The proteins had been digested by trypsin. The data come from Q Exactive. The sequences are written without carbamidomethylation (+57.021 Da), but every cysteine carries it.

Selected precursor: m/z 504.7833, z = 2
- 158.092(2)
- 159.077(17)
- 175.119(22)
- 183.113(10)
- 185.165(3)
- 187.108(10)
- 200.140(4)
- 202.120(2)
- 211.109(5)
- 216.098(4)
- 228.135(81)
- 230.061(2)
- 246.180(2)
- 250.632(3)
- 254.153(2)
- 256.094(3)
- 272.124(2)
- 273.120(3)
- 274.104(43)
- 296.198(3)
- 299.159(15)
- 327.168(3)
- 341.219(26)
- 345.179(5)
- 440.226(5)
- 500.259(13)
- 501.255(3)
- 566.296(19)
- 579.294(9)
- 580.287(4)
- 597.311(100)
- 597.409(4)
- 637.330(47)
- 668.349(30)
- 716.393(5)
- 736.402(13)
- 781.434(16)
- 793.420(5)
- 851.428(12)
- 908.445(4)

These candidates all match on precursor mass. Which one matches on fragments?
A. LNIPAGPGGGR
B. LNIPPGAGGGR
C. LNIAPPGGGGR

Answer: C

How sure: confident, 99%
Identified fragments: {"597.311": "y7", "228.135": "b2", "668.349": "y8", "341.219": "b3", "175.119": "y1", "781.434": "y9", "299.159": "y7^2", "500.259": "y6", "211.109": "b2-17", "580.287": "y7-17", "200.140": "a2", "250.632": "y6^2", "158.092": "y1-17"}